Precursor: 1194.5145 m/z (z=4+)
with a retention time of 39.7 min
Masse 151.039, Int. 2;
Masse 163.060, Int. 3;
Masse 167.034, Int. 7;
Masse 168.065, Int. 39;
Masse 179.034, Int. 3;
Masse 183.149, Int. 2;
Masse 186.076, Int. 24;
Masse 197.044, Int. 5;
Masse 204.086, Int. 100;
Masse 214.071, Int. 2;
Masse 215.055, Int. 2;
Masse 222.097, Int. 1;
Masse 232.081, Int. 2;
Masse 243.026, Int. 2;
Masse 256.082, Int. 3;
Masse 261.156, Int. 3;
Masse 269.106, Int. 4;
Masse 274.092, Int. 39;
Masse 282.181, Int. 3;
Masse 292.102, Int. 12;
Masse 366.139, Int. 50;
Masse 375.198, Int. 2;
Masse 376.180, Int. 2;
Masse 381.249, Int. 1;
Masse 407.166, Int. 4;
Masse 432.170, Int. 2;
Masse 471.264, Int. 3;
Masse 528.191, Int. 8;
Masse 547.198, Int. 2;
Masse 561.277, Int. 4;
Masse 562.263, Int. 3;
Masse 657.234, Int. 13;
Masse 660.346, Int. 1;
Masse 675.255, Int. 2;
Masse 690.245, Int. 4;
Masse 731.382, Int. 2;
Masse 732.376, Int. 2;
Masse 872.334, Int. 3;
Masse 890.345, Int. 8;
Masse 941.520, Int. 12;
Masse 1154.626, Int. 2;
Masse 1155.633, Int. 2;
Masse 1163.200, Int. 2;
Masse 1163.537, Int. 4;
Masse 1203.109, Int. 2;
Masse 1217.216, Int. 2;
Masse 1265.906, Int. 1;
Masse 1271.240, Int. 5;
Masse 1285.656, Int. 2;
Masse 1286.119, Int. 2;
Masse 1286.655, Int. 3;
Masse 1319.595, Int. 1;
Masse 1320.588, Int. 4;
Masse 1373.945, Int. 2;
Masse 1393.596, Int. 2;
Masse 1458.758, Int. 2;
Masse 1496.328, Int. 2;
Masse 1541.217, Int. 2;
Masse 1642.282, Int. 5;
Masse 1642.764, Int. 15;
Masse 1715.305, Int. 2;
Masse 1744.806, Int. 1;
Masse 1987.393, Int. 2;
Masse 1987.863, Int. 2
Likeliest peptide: not identified
Measured neutral mass: 4774.029 Da

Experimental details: Digestion: trypsin. Fragmentation technique: HCD.